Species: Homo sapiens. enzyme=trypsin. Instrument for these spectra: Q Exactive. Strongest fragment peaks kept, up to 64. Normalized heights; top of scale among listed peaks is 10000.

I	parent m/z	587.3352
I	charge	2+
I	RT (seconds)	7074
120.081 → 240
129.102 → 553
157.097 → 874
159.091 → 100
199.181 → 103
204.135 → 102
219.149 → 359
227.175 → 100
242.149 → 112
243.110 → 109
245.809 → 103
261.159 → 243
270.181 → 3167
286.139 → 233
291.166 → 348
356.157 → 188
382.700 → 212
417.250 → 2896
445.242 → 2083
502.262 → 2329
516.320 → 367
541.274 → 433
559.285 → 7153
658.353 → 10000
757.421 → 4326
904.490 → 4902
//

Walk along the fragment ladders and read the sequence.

Charge 2+ and m/z 587.3352 put the neutral mass of the precursor at 1172.656 Da.

Here is the y series, read from the C-terminus and starting from water plus a proton (19.018):
y2 204.135: +185.117 = a gap that may be G + K (this step gives no order)
y3 291.166: +87.031 = S
y5 445.242: +154.076 = a gap that may be G + P (this step gives no order)
y6 502.262: +57.020 = G
y7 559.285: +57.023 = G
y8 658.353: +99.068 = V
y9 757.421: +99.068 = V
y10 904.490: +147.069 = F
Between the last y ion and the whole peptide (MH+): 269.17 = a gap that may be L/I + R (this step gives no order)

b ladder from the N-terminus, baseline proton = 1.007:
b? 157.097: +156.090 = a gap that may be R, or G + V (this step gives no order)
b? 270.181: +113.084 = L/I
b? 417.250: +147.069 = F
b? 516.320: +99.070 = V

These singly charged ions give only part of the sequence: [gap 156.090]LFVVGG[gap 154.076]S[gap 185.117]. Each L may be isoleucine.

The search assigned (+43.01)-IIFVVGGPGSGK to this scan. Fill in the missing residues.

The gap of 156.090 is (+43.01)-I, calculated 156.090.
The gap of 154.076 is PG, calculated 154.074.
The gap of 185.117 is GK, calculated 185.116.
Whole peptide: calculated 1172.655 Da, measured 1172.656.

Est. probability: 0.85
Peak annotations: F immonium = 120.081, a1 = 129.102, b1 = 157.097, y2 = 204.135, internal IF = 261.159, b2 = 270.181, y3 = 291.166, b3 = 417.250, y5 = 445.242, y6 = 502.262, b4 = 516.320, y7-H2O = 541.274, y7 = 559.285, y8 = 658.353, y9 = 757.421, y10 = 904.490